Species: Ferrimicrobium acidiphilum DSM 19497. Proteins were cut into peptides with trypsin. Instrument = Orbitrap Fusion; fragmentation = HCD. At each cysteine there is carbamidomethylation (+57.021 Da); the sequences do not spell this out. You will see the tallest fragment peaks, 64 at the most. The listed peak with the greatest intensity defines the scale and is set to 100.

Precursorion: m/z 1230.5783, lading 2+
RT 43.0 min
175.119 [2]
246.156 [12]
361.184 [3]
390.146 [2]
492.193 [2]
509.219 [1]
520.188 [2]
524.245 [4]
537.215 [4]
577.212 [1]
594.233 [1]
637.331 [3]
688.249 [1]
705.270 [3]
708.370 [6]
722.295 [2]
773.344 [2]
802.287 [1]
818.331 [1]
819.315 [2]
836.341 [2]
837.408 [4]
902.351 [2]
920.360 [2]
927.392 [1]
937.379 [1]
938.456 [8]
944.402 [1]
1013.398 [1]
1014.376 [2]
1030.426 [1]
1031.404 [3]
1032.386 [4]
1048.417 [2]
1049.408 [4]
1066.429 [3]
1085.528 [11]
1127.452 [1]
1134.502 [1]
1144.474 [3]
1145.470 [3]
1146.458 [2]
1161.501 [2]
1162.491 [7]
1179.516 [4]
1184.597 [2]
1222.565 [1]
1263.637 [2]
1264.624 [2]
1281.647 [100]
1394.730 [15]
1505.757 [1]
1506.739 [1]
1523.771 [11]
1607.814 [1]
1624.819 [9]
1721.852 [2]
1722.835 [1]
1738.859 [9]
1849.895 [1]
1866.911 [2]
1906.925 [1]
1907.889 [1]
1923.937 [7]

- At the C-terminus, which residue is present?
  Arginine, R.

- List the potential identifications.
    SMGNFGQNTEIPVFTEALYDAR 0.99

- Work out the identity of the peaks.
  y1 175.12 | y2 246.16 | y3 361.18 | y4 524.25 | y5 637.33 | y6 708.37 | y7 837.41 | y8 938.46 | y9 1085.53 | y10 1184.60 | y11 1281.65 | y12 1394.73 | y13 1523.77 | y14 1624.82 | y15 1738.86 | y16 1866.91 | y17 1923.94 | b4 390.15 | b5 537.22 | b6 594.23 | b7 722.30 | b8 836.34 | b9 937.38 | b10 1066.43 | b11 1179.52 | y11-H2O 1263.64 | y11-NH3 1264.62 | y13-H2O 1505.76 | y13-NH3 1506.74 | y14-NH3 1607.81 | y15-NH3 1721.85 | y16-NH3 1849.90 | y17-NH3 1906.93 | b5-NH3 520.19 | b6-NH3 577.21 | b7-NH3 705.27 | b8-H2O 818.33 | b8-NH3 819.32 | b9-NH3 920.36 | b10-H2O 1048.42 | b10-NH3 1049.41 | b11-H2O 1161.50 | b11-NH3 1162.49 | a5 509.22

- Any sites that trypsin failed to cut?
  Count: 0.

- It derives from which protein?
  Heavy metal-binding domain-containing protein (FEAC_28580, A0A0D8FQK1), residues 188 to 209.

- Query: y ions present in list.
  y1, y2, y3, y4, y5, y6, y7, y8, y9, y10, y11, y12, y13, y14, y15, y16 and y17.